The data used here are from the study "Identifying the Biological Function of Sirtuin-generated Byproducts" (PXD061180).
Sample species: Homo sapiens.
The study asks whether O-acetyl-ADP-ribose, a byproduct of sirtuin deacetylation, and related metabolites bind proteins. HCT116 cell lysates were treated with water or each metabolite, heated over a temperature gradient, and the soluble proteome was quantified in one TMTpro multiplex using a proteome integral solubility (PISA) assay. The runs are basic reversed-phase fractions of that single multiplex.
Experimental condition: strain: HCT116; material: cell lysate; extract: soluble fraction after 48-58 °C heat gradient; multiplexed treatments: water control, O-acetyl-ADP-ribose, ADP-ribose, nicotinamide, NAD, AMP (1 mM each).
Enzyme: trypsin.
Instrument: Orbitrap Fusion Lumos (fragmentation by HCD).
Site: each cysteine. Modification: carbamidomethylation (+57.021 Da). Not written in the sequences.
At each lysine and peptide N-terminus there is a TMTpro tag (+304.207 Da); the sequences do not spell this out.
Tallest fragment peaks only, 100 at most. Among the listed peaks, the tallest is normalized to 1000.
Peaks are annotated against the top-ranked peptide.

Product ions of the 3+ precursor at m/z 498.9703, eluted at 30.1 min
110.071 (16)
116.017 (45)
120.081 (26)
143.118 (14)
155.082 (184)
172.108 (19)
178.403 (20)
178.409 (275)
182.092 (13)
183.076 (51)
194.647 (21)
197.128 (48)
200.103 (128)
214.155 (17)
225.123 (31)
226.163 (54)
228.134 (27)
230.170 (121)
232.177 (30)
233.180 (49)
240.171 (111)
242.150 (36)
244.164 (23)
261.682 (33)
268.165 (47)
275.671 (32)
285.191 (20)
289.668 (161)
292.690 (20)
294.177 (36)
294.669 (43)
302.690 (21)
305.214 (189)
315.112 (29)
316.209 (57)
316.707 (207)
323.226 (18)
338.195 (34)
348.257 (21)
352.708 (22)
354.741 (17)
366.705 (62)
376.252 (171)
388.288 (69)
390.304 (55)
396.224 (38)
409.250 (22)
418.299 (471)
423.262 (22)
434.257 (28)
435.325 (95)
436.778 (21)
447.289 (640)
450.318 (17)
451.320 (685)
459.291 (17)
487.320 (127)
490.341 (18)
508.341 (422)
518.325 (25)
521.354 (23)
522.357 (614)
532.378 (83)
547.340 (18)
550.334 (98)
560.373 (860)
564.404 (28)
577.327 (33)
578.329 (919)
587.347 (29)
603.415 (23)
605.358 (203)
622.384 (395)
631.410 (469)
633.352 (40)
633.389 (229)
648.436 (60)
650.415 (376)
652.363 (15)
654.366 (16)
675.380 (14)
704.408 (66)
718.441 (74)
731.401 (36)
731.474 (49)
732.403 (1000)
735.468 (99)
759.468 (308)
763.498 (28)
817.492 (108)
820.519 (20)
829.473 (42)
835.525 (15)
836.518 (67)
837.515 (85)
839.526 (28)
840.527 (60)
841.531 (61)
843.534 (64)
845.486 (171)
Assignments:
y1 +K	451.320
y1++	226.163
y2 +A	522.357
y2++	261.682
y3 +Q	650.415
y4 +I	763.498
y5 +G	820.519
y6++ +P	459.291
b1 +L	418.299
b2 +C	578.329
b3 +P	675.380
b4 +G	732.403
b5 +I	845.486
y3-NH3	633.389
a1	390.304
a2	550.334
a4	704.408
a5	817.492
int PGI	268.165
int CPG	315.112
int PGIQ	396.224
whole tag	305.214
Proposed peptide: LCPGIQAK
Certainty: very strong
PTMs: only the fixed ones; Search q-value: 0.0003; Protein: Lysophosphatidylserine lipase ABHD12 (ABHD12, Q8N2K0); Position in protein: 92-99; Organism: Homo sapiens; Precursor neutral mass: 1493.889 Da; Order taken from the database: none